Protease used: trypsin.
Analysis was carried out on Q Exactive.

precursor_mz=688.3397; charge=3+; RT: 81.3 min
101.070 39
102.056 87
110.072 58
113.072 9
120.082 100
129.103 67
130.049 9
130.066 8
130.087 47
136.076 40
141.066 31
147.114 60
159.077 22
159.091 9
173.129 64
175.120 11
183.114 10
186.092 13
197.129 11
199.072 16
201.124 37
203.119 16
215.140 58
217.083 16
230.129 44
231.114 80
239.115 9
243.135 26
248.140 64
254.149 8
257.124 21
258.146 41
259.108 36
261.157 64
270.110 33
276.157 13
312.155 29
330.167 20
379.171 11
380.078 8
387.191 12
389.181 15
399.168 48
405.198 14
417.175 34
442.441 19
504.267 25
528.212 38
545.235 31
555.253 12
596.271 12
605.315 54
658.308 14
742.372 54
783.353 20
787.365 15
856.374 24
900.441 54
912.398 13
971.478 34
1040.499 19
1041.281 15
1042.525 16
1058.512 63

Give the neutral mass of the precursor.
Using (m/z − 1.00728) × 3, the mass is 2061.997 Da.

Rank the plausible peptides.
QFGTEIESLSASAHTVEEK (near certain)

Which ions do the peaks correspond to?
y1 147.114, y2 276.157, y3 405.198, y4 504.267, y5 605.315, y6 742.372, y8 900.441, y9 971.478, y10 1058.512, y1-H2O 129.103, y1-NH3 130.087, y2-H2O 258.146, y2-NH3++ 130.066, y3-H2O 387.191, y10-H2O 1040.499, b2-NH3 259.108, b4-NH3 417.175, b5-H2O 545.235, b7-H2O 787.365, a1 101.070, a2 248.140, internal GT-H2O 141.066, internal GT 159.077, internal SL-CO 173.129, internal SL-H2O 183.114, internal ES-H2O 199.072, internal SL 201.124, internal EI-CO 215.140, internal ES 217.083, internal HT 239.115, internal EI 243.135, internal IES-H2O 312.155, internal IES 330.167, imm E 102.056, imm H 110.072, imm F 120.082

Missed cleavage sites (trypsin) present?
The peptide contains none.

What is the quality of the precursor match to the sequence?
A theoretical m/z of 688.3358 puts the error at +5.7 ppm.

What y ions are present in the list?
y1, y2, y3, y4, y5, y6, y8, y9 and y10.